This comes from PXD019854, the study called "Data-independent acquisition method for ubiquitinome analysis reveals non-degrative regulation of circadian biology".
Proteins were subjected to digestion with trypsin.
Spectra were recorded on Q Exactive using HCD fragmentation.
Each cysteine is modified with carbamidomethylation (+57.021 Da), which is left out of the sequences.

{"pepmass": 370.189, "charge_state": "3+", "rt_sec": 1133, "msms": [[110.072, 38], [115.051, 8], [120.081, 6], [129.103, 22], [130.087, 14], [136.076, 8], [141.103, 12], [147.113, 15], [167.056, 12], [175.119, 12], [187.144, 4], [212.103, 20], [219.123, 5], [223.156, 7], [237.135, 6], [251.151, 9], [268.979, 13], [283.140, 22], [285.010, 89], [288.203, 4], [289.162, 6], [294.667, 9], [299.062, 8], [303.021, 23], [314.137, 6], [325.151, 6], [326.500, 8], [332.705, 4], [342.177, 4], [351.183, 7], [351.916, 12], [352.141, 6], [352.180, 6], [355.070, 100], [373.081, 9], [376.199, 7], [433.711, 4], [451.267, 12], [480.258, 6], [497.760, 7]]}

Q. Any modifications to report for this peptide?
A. Yes, the peptide bears a diglycine remnant of ubiquitin on K1.

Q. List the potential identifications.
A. K[GG]DYHYLR
Confidence: 99%

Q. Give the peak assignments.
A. immonium H = 110.072 | immonium Y = 136.076 | y1+ = 175.119 | y2+ = 288.203 | y4++ = 294.667 | y5++ = 376.199 | y6++ = 433.711 | y3+ = 451.267